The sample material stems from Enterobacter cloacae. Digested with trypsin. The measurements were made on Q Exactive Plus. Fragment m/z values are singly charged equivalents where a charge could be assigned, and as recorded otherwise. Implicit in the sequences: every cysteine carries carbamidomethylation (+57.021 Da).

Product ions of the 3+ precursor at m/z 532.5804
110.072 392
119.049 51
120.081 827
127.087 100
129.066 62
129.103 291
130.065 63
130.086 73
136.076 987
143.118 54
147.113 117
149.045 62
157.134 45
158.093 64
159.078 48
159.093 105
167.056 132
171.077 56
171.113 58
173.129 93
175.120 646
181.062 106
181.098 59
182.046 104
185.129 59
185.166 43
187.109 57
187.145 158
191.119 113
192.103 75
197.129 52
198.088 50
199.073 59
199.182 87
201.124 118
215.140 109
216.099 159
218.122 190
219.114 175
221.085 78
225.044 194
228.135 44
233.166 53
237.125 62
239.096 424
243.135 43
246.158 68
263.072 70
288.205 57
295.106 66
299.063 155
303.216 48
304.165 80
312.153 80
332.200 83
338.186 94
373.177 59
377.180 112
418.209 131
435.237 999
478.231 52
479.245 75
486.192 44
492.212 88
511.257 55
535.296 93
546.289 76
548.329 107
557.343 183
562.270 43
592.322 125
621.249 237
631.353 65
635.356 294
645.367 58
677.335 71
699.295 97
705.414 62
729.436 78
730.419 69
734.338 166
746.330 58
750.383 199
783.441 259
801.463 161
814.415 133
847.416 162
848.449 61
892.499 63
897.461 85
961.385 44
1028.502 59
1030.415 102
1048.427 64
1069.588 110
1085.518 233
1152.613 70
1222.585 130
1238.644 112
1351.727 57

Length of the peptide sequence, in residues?
Length: 14 residues.

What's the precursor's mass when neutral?
By the relation M = (m/z − 1.00728) × 3, M is 1594.719 Da.

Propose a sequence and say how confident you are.
SQGTHGMFDSLPYR (high)

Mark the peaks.
110.072 immonium H, 120.081 immonium F, 136.076 immonium Y, 158.093 y1-17, 159.078 internal-GT, 173.129 internal-SL-28, 175.120 y1, 198.088 b2-18, 199.073 b2-17, 201.124 internal-SL, 216.099 b2, 218.122 y3^2, 338.186 y2, 418.209 y3-17, 435.237 y3, 548.329 y4, 635.356 y5, 699.295 b7, 746.330 y13-17^2, 750.383 y6, 897.461 y7, 961.385 b9, 1028.502 y8, 1030.415 b10-18, 1048.427 b10, 1085.518 y9, 1222.585 y10

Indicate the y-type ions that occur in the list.
y1, y2, y3, y4, y5, y6, y7, y8, y9 and y10.